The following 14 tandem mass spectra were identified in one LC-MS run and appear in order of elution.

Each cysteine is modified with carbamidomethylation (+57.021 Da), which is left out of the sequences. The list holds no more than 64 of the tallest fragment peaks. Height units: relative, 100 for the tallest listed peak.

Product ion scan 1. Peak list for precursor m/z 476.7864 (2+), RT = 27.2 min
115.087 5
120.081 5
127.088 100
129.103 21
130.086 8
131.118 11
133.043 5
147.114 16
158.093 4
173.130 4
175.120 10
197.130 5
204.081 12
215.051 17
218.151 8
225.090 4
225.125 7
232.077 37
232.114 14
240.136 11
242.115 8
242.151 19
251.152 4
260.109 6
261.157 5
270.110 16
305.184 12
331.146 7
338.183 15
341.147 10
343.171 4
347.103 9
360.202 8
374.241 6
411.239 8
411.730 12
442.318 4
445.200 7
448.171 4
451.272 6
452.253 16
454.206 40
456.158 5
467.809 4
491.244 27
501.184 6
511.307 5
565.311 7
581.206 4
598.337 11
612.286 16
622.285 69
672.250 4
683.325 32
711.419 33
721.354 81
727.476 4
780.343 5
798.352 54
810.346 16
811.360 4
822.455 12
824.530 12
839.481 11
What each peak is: 147.114 [y1]; 261.157 [y2]; 374.241 [y3]; 511.307 [y4]; 598.337 [y5]; 711.419 [y6]; 839.481 [y7]; 242.151 [b2]; 129.103 [y1-H2O]; 130.086 [y1-NH3]; 822.455 [y7-NH3]; 411.239 [y7-H2O++]; 411.730 [y7-NH3++]; 225.125 [b2-NH3]
Match: IQLSHLNK (0.90); else IQISHLNK (0.05)
The I/L forms fit the peaks equally well.
Error: +8.5 ppm; Intensity explained: 18%; Neutral mass: 951.558 Da

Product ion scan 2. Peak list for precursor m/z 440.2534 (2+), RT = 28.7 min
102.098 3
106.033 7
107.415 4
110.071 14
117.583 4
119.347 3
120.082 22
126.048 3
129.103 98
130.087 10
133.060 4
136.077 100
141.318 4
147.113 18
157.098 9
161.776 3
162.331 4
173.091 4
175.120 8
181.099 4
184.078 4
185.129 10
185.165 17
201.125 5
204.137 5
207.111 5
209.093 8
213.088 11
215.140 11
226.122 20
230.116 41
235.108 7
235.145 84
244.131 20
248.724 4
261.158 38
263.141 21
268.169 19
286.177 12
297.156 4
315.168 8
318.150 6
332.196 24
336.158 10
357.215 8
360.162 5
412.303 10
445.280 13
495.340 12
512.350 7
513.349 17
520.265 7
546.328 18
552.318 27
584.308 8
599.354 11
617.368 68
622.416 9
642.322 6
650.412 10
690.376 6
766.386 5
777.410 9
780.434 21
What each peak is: 147.113 [y1]; 261.158 [y2]; 332.196 [y3]; 445.280 [y4]; 546.328 [y5]; 617.368 [y6]; 780.434 [y7]; 263.141 [b2]; 129.103 [y1-H2O]; 130.087 [y1-NH3]; 244.131 [y2-NH3]; 315.168 [y3-NH3]; 599.354 [y6-H2O]; 235.145 [a2]; 185.129 [internal LA]; 215.140 [internal TL]; 235.108 [internal YA]; 268.169 [internal ATL-H2O]; 286.177 [internal ATL]; 318.150 [internal YAT-H2O]; 336.158 [internal YAT]; 357.215 [internal ATLA]; 136.077 [imm Y]
Match: VYATLANK (0.99)
Error: +6.9 ppm; Intensity explained: 64%; Neutral mass: 878.492 Da

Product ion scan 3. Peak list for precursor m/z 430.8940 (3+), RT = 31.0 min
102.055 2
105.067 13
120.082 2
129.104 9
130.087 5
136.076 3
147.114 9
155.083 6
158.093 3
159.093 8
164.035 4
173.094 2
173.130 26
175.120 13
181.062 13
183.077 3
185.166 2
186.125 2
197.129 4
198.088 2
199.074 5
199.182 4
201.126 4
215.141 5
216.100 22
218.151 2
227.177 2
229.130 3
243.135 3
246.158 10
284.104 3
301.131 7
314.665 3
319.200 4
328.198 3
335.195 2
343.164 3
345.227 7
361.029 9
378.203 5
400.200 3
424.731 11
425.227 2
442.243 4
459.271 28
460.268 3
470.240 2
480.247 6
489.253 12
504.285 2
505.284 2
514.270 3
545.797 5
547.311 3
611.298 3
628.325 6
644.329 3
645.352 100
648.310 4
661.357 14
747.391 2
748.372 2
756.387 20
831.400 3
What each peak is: 147.114 [y1]; 335.195 [y3]; 424.731 [y7++]; 489.253 [y8++]; 545.797 [y9++]; 129.104 [y1-H2O]; 130.087 [y1-NH3]; 480.247 [y8-H2O++]; 183.077 [b2-H2O]; 102.055 [a1]; 173.094 [a2]
Match: EALELRDESTK (0.90)
Error: +10.7 ppm; Intensity explained: 13%; Neutral mass: 1289.660 Da

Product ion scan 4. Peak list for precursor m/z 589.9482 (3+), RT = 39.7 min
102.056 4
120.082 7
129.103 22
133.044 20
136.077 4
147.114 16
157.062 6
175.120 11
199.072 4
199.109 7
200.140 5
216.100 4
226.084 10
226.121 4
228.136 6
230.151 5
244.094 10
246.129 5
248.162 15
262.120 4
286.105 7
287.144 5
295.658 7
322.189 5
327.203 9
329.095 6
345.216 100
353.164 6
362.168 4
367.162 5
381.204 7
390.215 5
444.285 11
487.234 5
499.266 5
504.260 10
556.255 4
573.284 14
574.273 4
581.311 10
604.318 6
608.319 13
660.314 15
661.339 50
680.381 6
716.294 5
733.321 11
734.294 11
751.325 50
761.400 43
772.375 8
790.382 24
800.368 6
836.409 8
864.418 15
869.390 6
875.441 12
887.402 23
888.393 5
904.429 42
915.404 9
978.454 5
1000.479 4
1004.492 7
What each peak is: 147.114 [y1]; 248.162 [y2]; 345.216 [y3]; 444.285 [y4]; 604.318 [y5]; 661.339 [y6]; 790.382 [y7]; 904.429 [y8]; 390.215 [b3]; 504.260 [b5]; 751.325 [b7]; 864.418 [b8]; 978.454 [b9]; 129.103 [y1-H2O]; 230.151 [y2-H2O]; 327.203 [y3-H2O]; 772.375 [y7-H2O]; 887.402 [y8-NH3]; 1000.479 [y9-NH3]; 226.121 [b2-NH3]; 487.234 [b5-NH3]; 573.284 [b6-H2O]; 287.144 [b6-H2O++]; 733.321 [b7-H2O]; 734.294 [b7-NH3]; 367.162 [b7-H2O++]; 199.109 [internal PT]; 200.140 [internal IN-CO]; 216.100 [internal NE-CO]; 226.084 [internal NE-H2O]; 228.136 [internal IN]; 244.094 [internal NE]; 262.120 [internal NF]; 102.056 [imm E]; 120.082 [imm F]; 133.044 [imm C(cam)]
Match: KNFGGSCINEGCVPTK (0.99)
Error: +8.4 ppm; Intensity explained: 71%; Neutral mass: 1766.823 Da

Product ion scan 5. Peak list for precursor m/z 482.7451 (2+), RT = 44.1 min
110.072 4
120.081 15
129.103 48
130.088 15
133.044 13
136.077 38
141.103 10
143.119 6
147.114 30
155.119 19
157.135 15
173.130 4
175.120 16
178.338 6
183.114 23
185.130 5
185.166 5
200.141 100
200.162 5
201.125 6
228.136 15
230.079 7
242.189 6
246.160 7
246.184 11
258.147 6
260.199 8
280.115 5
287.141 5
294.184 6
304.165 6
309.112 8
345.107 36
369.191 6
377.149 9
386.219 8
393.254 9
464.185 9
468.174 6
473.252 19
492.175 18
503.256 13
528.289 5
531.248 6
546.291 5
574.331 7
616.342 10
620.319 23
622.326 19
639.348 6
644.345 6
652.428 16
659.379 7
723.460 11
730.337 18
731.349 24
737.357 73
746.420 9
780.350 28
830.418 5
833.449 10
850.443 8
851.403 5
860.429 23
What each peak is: 147.114 [y1]; 246.184 [y2]; 393.254 [y3]; 622.326 [y5]; 737.357 [y6]; 850.443 [y7]; 228.136 [b2]; 129.103 [y1-H2O]; 130.088 [y1-NH3]; 200.141 [a2]; 345.107 [internal DND]; 377.149 [internal NDF]; 492.175 [internal DNDF]; 120.081 [imm F]
Match: NIDNDFVK (0.99)
Error: +9.8 ppm; Intensity explained: 44%; Neutral mass: 963.476 Da

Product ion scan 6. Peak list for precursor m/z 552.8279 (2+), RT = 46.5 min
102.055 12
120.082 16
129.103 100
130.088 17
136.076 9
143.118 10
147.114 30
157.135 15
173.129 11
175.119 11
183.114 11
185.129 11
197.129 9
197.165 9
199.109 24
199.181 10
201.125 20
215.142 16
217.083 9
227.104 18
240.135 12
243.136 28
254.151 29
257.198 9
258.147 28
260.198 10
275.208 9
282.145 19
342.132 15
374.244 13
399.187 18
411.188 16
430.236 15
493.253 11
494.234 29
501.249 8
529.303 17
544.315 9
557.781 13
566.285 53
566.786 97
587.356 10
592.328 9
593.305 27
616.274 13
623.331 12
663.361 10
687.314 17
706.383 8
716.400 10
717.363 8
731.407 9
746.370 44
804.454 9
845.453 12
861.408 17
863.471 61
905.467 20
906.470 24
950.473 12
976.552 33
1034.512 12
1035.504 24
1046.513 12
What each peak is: 147.114 [y1]; 260.198 [y2]; 374.244 [y3]; 587.356 [y5]; 716.400 [y6]; 863.471 [y7]; 976.552 [y8]; 731.407 [b6]; 845.453 [b7]; 129.103 [y1-H2O]; 130.088 [y1-NH3]; 544.315 [prec-NH3++]; 102.055 [imm E]; 120.082 [imm F]
Match: KLFENVNLK (0.99)
Error: +6.6 ppm; Intensity explained: 28%; Neutral mass: 1103.641 Da

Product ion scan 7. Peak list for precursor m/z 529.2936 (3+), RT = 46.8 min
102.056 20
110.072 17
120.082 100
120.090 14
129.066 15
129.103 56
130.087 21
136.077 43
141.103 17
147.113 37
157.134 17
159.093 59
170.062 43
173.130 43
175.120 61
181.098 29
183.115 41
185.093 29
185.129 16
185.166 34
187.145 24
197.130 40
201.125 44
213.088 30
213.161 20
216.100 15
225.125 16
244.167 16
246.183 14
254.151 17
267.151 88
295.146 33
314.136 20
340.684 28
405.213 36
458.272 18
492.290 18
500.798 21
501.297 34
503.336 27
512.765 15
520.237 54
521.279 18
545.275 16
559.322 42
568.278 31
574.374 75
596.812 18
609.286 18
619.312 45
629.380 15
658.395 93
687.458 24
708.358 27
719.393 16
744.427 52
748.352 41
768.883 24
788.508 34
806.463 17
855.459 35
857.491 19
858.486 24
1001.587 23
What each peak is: 175.120 [y1]; 503.336 [y4]; 574.374 [y5]; 687.458 [y6]; 788.508 [y7]; 500.798 [y9++]; 492.290 [y9-NH3++]; 225.125 [b2-NH3]; 568.278 [b5-H2O]; 102.056 [imm E]
Match: QLETNPDTIASIKR (0.90)
Error: +7.5 ppm; Intensity explained: 16%; Neutral mass: 1584.859 Da

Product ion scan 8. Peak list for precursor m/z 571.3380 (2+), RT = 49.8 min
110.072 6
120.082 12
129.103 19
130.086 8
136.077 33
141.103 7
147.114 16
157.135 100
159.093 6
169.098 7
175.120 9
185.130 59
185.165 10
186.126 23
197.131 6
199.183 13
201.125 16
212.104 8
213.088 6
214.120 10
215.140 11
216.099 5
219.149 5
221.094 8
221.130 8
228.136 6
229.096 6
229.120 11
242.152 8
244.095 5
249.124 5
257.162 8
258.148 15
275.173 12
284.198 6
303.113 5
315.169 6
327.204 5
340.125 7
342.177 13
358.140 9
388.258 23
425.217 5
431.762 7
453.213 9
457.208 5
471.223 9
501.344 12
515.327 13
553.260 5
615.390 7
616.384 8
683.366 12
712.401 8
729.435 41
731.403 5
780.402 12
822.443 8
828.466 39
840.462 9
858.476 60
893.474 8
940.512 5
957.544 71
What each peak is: 147.114 [y1]; 275.173 [y2]; 388.258 [y3]; 501.344 [y4]; 615.390 [y5]; 729.435 [y6]; 858.476 [y7]; 957.544 [y8]; 185.130 [b2]; 284.198 [b3]; 129.103 [y1-H2O]; 130.086 [y1-NH3]; 257.162 [y2-H2O]; 258.148 [y2-NH3]; 712.401 [y6-NH3]; 840.462 [y7-H2O]; 940.512 [y8-NH3]; 157.135 [a2]; 201.125 [internal VE-CO]; 216.099 [internal EN-CO]; 228.136 [internal NL]; 229.096 [internal NN]; 229.120 [internal VE]; 242.152 [internal LQ]; 244.095 [internal EN]; 340.125 [internal ENN-H2O]; 358.140 [internal ENN]; 457.208 [internal VENN]; 471.223 [internal ENNL]
Match: AIVENNLLQK (0.99)
Error: +9.8 ppm; Intensity explained: 62%; Neutral mass: 1140.661 Da

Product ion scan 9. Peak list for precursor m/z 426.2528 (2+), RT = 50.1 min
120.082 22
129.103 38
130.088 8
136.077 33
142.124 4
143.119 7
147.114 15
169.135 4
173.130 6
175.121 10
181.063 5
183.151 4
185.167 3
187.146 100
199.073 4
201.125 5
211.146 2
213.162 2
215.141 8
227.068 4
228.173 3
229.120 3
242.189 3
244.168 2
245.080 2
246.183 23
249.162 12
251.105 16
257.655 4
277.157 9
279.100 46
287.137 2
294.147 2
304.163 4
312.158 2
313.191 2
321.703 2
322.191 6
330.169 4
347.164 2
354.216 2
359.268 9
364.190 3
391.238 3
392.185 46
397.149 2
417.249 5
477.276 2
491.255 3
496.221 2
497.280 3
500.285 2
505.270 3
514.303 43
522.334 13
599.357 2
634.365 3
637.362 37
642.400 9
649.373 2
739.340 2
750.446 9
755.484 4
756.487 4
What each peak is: 147.114 [y1]; 246.183 [y2]; 359.268 [y3]; 522.334 [y4]; 637.362 [y5]; 750.446 [y6]; 215.141 [b2]; 330.169 [b3]; 129.103 [y1-H2O]; 130.088 [y1-NH3]; 228.173 [y2-H2O]; 312.158 [b3-H2O]; 187.146 [a2]; 417.249 [prec-H2O++]; 185.167 [internal LV-CO]; 201.125 [internal LD-CO]; 213.162 [internal LV]; 229.120 [internal LD]; 249.162 [internal YL-CO]; 251.105 [internal DY-CO]; 277.157 [internal YL]; 279.100 [internal DY]; 392.185 [internal LDY]; 491.255 [internal DYLV]; 505.270 [internal LDYL]; 136.077 [imm Y]
Match: TLDYLVK (0.99)
Error: +12.9 ppm; Intensity explained: 71%; Neutral mass: 850.491 Da

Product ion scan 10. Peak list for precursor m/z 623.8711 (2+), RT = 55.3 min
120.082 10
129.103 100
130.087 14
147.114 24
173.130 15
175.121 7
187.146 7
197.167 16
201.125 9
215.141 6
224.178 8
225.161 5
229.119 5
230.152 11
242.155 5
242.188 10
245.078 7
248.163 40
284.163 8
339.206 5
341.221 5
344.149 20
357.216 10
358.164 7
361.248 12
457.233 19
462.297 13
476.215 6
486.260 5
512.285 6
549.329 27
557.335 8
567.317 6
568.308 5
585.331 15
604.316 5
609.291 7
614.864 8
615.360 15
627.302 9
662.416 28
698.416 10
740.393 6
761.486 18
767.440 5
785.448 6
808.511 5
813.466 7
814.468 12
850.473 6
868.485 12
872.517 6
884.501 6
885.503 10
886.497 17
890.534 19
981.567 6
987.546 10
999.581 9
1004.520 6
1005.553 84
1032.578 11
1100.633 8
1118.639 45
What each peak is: 147.114 [y1]; 248.163 [y2]; 361.248 [y3]; 462.297 [y4]; 549.329 [y5]; 662.416 [y6]; 761.486 [y7]; 890.534 [y8]; 1005.553 [y9]; 1118.639 [y10]; 242.188 [b2]; 357.216 [b3]; 486.260 [b4]; 585.331 [b5]; 698.416 [b6]; 785.448 [b7]; 886.497 [b8]; 999.581 [b9]; 1100.633 [b10]; 129.103 [y1-H2O]; 130.087 [y1-NH3]; 230.152 [y2-H2O]; 872.517 [y8-H2O]; 987.546 [y9-H2O]; 224.178 [b2-H2O]; 225.161 [b2-NH3]; 339.206 [b3-H2O]; 567.317 [b5-H2O]; 568.308 [b5-NH3]; 284.163 [b5-H2O++]; 767.440 [b7-H2O]; 868.485 [b8-H2O]; 981.567 [b9-H2O]; 557.335 [a5]; 614.864 [prec-H2O++]; 615.360 [prec-NH3++]; 173.130 [internal LS-CO]; 187.146 [internal TL-CO]; 201.125 [internal LS]; 215.141 [internal TL]; 229.119 [internal LD]; 245.078 [internal DE]; 344.149 [internal DEV]; 358.164 [internal LDE]; 457.233 [internal LDEV]
Match: KLDEVLSTLTK (0.99)
Error: +7.7 ppm; Intensity explained: 83%; Neutral mass: 1245.728 Da

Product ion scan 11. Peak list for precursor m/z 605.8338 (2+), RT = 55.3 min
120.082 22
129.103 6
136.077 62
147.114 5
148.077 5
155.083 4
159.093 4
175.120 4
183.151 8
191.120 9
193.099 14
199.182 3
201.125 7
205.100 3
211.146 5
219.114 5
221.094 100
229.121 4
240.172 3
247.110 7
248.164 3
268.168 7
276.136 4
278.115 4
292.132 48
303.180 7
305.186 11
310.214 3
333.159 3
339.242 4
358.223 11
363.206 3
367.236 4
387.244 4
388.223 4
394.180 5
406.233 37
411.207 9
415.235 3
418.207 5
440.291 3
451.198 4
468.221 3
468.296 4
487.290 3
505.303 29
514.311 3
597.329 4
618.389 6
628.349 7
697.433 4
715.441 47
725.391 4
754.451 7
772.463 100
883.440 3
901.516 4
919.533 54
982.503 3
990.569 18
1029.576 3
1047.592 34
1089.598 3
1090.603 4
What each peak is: 147.114 [y1]; 248.164 [y2]; 305.186 [y3]; 406.233 [y4]; 505.303 [y5]; 618.389 [y6]; 715.441 [y7]; 358.223 [y7++]; 772.463 [y8]; 919.533 [y9]; 990.569 [y10]; 1047.592 [y11]; 221.094 [b2]; 292.132 [b3]; 129.103 [y1-H2O]; 388.223 [y4-H2O]; 487.290 [y5-H2O]; 697.433 [y7-H2O]; 754.451 [y8-H2O]; 901.516 [y9-H2O]; 1029.576 [y11-H2O]; 193.099 [a2]; 155.083 [internal GP]; 183.151 [internal PI-CO]; 191.120 [internal AF-CO]; 201.125 [internal VT]; 205.100 [internal FG]; 211.146 [internal PI]; 219.114 [internal AF]; 268.168 [internal GPI]; 276.136 [internal GAF]; 310.214 [internal PIV]; 333.159 [internal GAFG]; 367.236 [internal GPIV]; 415.235 [internal FGPI]; 120.082 [imm F]; 136.077 [imm Y]
Match: YGAFGPIVTGTK (0.99)
Error: +11.3 ppm; Intensity explained: 86%; Neutral mass: 1209.653 Da

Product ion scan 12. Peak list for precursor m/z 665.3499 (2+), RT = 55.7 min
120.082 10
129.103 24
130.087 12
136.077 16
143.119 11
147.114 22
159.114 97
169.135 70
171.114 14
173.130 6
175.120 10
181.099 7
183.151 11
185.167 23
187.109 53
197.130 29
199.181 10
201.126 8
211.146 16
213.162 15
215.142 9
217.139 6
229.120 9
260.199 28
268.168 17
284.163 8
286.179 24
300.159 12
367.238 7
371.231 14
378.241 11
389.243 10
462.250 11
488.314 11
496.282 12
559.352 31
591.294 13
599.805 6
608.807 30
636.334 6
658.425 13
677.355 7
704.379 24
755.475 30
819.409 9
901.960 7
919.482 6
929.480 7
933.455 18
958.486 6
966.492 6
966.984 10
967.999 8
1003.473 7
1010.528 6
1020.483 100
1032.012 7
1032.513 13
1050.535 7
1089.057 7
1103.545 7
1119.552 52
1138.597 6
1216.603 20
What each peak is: 175.120 [y1]; 462.250 [y3]; 591.294 [y4]; 704.379 [y5]; 819.409 [y6]; 933.455 [y7]; 1020.483 [y8]; 1119.552 [y9]; 1216.603 [y10]; 608.807 [y10++]; 211.146 [b2]; 599.805 [y10-H2O++]; 183.151 [a2]; 284.163 [internal PVS]
Match: IPVSNDLETWR (0.99)
Error: +9.6 ppm; Intensity explained: 29%; Neutral mass: 1328.685 Da

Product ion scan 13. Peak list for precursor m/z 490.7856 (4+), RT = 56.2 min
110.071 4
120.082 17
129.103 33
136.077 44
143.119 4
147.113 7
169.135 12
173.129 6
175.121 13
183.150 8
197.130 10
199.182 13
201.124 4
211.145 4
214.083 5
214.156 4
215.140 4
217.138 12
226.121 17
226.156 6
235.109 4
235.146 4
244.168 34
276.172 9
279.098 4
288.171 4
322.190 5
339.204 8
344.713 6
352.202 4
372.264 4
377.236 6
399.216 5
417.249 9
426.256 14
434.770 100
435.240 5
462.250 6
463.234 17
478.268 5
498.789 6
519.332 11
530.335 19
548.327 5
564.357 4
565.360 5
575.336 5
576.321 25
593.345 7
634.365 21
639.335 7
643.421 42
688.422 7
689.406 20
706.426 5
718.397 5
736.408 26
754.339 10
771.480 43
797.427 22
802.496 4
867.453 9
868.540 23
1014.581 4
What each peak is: 147.113 [y1]; 244.168 [y2]; 372.264 [y3]; 519.332 [y4]; 634.365 [y5]; 797.427 [y6]; 399.216 [y6++]; 593.345 [b5]; 706.426 [b6]; 129.103 [y1-H2O]; 226.156 [y2-H2O]; 462.250 [b4-H2O]; 463.234 [b4-NH3]; 575.336 [b5-H2O]; 576.321 [b5-NH3]; 288.171 [b5-H2O++]; 688.422 [b6-H2O]; 689.406 [b6-NH3]; 344.713 [b6-H2O++]; 802.496 [b7-NH3]; 214.156 [a2]; 352.202 [internal LTH]; 110.071 [imm H]; 120.082 [imm F]; 136.077 [imm Y]
Match: QLTHLLIGSSLYDFKPK (0.90)
Error: +15.5 ppm; Intensity explained: 40%; Neutral mass: 1959.113 Da

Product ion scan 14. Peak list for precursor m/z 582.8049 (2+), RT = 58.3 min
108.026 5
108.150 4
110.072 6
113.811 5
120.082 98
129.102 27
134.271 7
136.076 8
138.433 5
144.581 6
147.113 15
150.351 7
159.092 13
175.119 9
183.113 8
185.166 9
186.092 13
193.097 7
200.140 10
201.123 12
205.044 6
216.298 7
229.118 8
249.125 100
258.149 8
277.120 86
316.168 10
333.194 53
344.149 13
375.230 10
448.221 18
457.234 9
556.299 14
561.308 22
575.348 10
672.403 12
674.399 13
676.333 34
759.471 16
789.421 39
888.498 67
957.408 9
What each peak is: 147.113 [y1]; 333.194 [y2]; 448.221 [y3]; 561.308 [y4]; 676.333 [y5]; 789.421 [y6]; 888.498 [y7]; 277.120 [b2]; 129.102 [y1-H2O]; 316.168 [y2-NH3]; 249.125 [a2]; 201.123 [internal EV-CO]; 229.118 [internal EV]; 344.149 [internal DLD]; 457.234 [internal EVID]; 120.082 [imm F]; 159.092 [imm W]
Match: FEVIDLDWK (0.99)
Error: +7.7 ppm; Intensity explained: 74%; Neutral mass: 1163.595 Da

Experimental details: The digestion used trypsin. The fragmentation method was HCD, and the measurements were made on Orbitrap Fusion Lumos.